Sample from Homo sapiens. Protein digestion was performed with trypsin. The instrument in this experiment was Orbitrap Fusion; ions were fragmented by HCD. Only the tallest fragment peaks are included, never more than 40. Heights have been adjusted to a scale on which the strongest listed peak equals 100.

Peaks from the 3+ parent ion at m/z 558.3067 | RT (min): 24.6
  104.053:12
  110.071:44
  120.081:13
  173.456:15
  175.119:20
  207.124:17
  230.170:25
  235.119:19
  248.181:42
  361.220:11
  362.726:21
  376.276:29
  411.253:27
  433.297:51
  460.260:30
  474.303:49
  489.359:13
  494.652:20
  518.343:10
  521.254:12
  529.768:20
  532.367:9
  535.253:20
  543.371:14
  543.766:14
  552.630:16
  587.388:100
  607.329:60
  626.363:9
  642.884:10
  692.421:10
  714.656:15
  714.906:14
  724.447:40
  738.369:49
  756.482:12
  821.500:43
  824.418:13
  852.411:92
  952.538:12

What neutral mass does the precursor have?
First m/z − 1.00728, then × 3: 1671.898 Da.

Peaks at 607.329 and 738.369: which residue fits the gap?
A gap of 131.040 fits methionine (M), residue mass 131.040.

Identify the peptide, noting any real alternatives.
1. (+229.16)-TEFMNPHLISVR (prob. 99%)

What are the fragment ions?
175.119 -> y1+, 361.220 -> y3+, 474.303 -> y4+, 587.388 -> y5+, 724.447 -> y6+, 362.726 -> y6++, 821.500 -> y7+, 411.253 -> y7++, 460.260 -> b2+, 607.329 -> b3+, 738.369 -> b4+, 852.411 -> b5+, 543.766 -> b7++, 535.253 -> b7-NH3++, 824.418 -> a5+, 552.630 -> prec-NH3+++, 207.124 -> int. PH-CO, 235.119 -> int. PH, 104.053 -> imm. M, 110.071 -> imm. H, 120.081 -> imm. F, 230.170 -> cleaved tag

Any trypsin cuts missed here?
There are none.